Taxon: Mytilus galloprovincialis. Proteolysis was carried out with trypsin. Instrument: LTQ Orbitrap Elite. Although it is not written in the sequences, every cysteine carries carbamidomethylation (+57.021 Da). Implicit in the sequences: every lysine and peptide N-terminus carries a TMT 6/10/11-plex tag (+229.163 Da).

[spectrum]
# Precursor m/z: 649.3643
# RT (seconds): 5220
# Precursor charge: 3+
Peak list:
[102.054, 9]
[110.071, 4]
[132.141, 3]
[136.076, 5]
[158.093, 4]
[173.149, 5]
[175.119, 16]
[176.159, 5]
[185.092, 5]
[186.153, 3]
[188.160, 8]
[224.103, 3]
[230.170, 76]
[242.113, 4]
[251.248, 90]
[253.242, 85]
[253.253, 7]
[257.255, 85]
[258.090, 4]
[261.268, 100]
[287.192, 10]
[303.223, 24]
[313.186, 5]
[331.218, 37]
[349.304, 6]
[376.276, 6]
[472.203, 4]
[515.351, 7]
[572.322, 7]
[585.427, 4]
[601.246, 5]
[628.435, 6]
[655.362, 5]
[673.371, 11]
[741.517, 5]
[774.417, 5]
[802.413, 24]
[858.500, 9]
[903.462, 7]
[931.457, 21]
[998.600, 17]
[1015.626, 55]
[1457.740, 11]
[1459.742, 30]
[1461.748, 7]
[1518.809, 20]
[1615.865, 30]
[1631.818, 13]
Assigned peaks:
175.119 → y1 +R
1015.626 → y6
1518.809 → y11
1615.865 → y12 +P
331.218 → b1 +T
572.322 → b4 +PSG
673.371 → b5 +T
802.413 → b6 +E
931.457 → b7 +E
158.093 → y1-17
515.351 → y2-17
628.435 → y3-17
741.517 → y4-17
998.600 → y6-17
655.362 → b5-18
303.223 → a1
774.417 → a6
903.462 → a7
224.103 → int PSG-18
242.113 → int PSG
472.203 → int PSGTE
601.246 → int PSGTEE
102.054 → immonium E
230.170 → cleaved tag
Shortlist:
1) TPSGTEEPCLLKR, very strong
Mods: only the fixed ones
Calculated monoisotopic mass: 1945.0708 Da
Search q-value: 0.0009
Measured neutral mass: 1945.071 Da
Order not fixed by the main ion series: S3-G4, P8-K12